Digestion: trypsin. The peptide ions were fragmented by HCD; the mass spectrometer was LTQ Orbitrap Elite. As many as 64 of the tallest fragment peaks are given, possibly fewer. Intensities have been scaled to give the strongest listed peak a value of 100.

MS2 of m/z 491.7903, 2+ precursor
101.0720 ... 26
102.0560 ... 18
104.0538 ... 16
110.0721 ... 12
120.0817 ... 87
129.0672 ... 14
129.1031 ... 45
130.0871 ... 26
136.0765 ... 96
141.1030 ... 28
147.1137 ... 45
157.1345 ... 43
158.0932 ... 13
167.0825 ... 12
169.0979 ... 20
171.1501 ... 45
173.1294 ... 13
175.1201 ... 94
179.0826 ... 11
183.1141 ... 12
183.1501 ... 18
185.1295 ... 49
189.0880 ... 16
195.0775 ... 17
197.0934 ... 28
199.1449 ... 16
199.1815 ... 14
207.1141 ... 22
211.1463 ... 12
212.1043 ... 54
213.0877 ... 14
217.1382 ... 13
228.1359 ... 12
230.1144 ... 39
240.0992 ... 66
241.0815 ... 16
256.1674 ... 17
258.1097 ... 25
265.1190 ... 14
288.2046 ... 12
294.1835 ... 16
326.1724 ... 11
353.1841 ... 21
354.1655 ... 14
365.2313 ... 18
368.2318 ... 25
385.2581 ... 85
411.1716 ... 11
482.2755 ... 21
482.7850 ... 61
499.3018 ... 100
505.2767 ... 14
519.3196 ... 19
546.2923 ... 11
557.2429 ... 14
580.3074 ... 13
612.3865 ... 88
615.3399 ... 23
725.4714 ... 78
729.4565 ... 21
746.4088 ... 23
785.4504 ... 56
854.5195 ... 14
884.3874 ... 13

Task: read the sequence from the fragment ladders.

Neutral mass 981.566 Da (precursor m/z 491.7903, 2+).

Beginning at water plus a proton (19.018), read the y ions from the C-terminus:
y1 175.1201: +156.1023 = R
y2 288.2046: +113.0845 = L/I
y3 385.2581: +97.0535 = P
y4 499.3018: +114.0437 = N
y5 612.3865: +113.0847 = L/I
y6 725.4714: +113.0849 = L/I
y7 854.5195: +129.0481 = E
Last y ion to MH+: 128.05 = Q

Calculated mass 981.561 Da; matched peptide QEIINPLR. Telling L from I takes more than these masses.

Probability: 99%
Identified fragments: [(101.0720, "a(1)"), (102.0560, "imm E"), (158.0932, "y(1)-NH3"), (175.1201, "y(1)"), (183.1501, "PL-CO internal"), (211.1463, "PL internal"), (212.1043, "NP internal"), (228.1359, "IN internal"), (230.1144, "a(2)"), (240.0992, "b(2)-H2O"), (241.0815, "b(2)-NH3"), (258.1097, "b(2)"), (288.2046, "y(2)"), (353.1841, "b(3)-H2O"), (354.1655, "b(3)-NH3"), (368.2318, "y(3)-NH3"), (385.2581, "y(3)"), (482.2755, "y(4)-NH3"), (482.7850, "prec-H2O++"), (499.3018, "y(4)"), (580.3074, "b(5)-H2O"), (612.3865, "y(5)"), (725.4714, "y(6)"), (854.5195, "y(7)")]